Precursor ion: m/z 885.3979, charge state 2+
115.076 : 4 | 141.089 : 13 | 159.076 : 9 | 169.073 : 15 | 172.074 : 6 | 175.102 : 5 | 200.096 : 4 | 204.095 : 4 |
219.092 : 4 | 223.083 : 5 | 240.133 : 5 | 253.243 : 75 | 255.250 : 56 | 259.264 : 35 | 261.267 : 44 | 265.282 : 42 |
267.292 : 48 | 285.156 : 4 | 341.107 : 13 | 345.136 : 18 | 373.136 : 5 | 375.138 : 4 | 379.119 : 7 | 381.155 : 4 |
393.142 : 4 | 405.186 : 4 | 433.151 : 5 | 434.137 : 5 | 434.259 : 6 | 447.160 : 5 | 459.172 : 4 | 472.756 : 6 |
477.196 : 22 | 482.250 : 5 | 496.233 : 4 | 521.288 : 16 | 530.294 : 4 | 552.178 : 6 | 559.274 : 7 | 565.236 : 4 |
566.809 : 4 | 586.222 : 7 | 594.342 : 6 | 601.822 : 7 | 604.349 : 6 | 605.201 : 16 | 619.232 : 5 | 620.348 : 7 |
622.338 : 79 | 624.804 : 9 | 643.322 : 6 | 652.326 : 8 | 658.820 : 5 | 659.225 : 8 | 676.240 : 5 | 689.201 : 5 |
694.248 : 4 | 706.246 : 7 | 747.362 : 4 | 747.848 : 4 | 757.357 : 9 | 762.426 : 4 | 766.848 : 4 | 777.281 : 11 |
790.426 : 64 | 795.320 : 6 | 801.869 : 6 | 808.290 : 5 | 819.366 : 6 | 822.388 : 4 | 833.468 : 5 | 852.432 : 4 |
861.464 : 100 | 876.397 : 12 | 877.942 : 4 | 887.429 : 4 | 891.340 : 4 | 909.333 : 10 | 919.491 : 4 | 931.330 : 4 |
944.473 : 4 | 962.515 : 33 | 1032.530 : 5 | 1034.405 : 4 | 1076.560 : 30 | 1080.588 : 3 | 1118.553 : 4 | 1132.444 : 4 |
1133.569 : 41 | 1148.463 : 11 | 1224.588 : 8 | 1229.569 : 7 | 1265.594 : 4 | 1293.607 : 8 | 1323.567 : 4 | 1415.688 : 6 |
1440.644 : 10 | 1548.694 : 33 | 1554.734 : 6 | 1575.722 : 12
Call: [+304.2071]-ESTPAATNGC[+57.0215]TGDAN
Probability correct: 0.99
Modified residues: a TMTpro tag on the N-terminus and carbamidomethylation on C10
Elemental formula: C63[13C]7H113N19[15N]2O30S
Error: -2.6 ppm
Explained intensity: 42%
Backbone bonds with an ion: 10 of 14
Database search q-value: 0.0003
Specificity: one end was not made by the enzyme
Residues whose order the peaks leave open: P4-A5, T11-D13, A14-N15
Identified fragments: 159.076 [internal-TG]; 204.095 [y2]; 240.133 [internal-PAA]; 433.151 [internal-TNGC[+57.0215]]; 434.137 [internal-C[+57.0215]TGD]; 434.259 [b1]; 477.196 [y5]; 521.288 [b2]; 594.342 [a3]; 622.338 [b3]; 676.240 [y7-H2O]; 694.248 [y7]; 790.426 [b5]; 808.290 [y8]; 833.468 [a6]; 861.464 [b6]; 876.397 [precursor-H2O^2]; 891.340 [y9-H2O]; 909.333 [y9]; 962.515 [b7]; 1076.560 [b8]; 1133.569 [b9]; 1148.463 [y12]; 1293.607 [b10]; 1548.694 [b13-H2O]

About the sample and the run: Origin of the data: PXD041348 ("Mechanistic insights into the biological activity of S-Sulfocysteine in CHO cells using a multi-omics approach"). Sample from Cricetulus griseus. The sample: run type: fraction series; strain: CHO-K1 GS; material: cells; extract: tryptic peptides, high pH reversed-phase fraction; fraction: fraction 1. The proteins underwent trypsin digestion. Note that the instrument was timsTOF Pro.